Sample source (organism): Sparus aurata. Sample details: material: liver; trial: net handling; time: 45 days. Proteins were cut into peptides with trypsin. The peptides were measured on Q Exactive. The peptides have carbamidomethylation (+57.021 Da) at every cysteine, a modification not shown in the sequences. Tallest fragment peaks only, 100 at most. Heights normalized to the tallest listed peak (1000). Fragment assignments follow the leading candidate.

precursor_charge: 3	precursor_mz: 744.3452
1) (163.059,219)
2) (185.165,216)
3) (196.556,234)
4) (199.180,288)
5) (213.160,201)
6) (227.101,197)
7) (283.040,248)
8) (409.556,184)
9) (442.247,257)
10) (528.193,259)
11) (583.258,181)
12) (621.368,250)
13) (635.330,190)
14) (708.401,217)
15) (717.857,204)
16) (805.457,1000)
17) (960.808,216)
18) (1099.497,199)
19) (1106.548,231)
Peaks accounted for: 528.19 is int. PEGED; 621.37 is y5; 708.40 is y6; 805.46 is y7; 1106.55 is y10
Peptide call: DGPGVGGGQSSPEGEDPSVSLFR 60% / none of these 40%
Neutral mass: 2230.014 Da